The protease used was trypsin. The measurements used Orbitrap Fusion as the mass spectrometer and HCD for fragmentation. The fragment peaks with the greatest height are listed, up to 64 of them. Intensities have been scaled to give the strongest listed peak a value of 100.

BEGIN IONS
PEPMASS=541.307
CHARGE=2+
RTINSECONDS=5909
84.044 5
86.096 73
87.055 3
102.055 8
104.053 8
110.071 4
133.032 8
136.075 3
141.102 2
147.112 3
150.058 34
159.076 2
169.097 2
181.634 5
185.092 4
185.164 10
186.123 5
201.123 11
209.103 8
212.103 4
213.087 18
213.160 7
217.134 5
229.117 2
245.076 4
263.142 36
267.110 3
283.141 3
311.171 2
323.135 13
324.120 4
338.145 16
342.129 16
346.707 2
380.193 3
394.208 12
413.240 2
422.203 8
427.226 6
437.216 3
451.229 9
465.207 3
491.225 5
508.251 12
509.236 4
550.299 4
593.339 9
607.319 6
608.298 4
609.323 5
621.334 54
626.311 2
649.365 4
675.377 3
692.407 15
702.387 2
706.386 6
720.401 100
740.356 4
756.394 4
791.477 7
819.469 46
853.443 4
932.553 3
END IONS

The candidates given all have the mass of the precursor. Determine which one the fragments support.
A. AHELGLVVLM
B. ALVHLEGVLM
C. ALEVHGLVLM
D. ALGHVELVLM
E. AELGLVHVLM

The answer is AHELGLVVLM, option A.

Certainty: high
Fragment matches: 84.044 (Imm-E-H2O); 86.096 (Imm-L/I); 102.055 (Imm-E); 104.053 (Imm-M); 110.071 (Imm-H); 150.058 (y1); 185.164 (int. LV-CO); 209.103 (b2); 213.160 (int. LV); 263.142 (y2); 267.110 (int. HE); 311.171 (b6 2+); 338.145 (b3); 380.193 (int. HEL); 413.240 (int. ELGL); 437.216 (int. HELG); 451.229 (b4); 508.251 (b5); 593.339 (a6); 621.334 (b6); 692.407 (a7); 702.387 (b7-H2O); 720.401 (b7); 791.477 (a8); 819.469 (b8); 932.553 (b9)